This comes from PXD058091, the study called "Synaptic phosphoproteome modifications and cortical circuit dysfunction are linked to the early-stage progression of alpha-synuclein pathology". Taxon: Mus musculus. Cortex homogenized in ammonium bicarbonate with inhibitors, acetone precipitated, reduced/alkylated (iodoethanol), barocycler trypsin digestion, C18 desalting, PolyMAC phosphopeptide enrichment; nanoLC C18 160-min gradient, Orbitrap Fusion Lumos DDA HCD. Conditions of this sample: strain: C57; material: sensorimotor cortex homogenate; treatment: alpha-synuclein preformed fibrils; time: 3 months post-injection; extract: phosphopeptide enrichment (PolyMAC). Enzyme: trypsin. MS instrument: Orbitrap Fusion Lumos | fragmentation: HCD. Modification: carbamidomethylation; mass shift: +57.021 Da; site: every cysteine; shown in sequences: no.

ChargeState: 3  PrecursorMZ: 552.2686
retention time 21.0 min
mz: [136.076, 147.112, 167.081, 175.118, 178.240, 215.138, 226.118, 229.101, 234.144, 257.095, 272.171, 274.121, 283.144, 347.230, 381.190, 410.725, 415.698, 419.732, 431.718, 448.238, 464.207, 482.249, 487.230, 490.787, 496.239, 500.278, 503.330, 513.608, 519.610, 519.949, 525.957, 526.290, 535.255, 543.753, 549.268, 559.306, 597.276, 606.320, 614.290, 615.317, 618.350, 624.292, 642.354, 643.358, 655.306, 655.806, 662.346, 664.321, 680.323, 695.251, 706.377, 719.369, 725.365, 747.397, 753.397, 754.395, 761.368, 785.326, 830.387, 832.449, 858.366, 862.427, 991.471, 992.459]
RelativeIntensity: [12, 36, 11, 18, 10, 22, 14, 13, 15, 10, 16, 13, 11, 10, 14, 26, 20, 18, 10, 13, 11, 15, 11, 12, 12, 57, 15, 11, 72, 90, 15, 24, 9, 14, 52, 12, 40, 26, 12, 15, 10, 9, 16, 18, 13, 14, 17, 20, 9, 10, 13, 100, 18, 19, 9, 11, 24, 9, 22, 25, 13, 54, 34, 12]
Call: RGQS(+79.97)ADKLGLGTSER (firm)
PTMs: phosphorylation on S4
Molecular formula: C63H112N23O27P
Calculated monoisotopic mass: 1653.7836 Da
Share of listed intensity explained: 37%
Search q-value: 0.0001
Source protein: Microtubule-associated serine/threonine-protein kinase 3 (Mast3, Q3U214)
Position in protein: 1234-1248
Residues whose order the peaks leave open: R1-D6, G11-E14
Ions assigned: 175.12 (y1), 549.27 (y5), 662.35 (y6), 719.37 (y7), 832.45 (y8), 695.25 (b6), 482.25 (b5-H3PO4), 597.28 (b6-H3PO4), 725.37 (b7-H3PO4), 419.73 (b8-H3PO4++), 448.24 (b9-H3PO4++), 624.29 (b12-NH3++), 519.61 (p-H3PO4+++), 519.95 (p-H3PO4+++ isotope)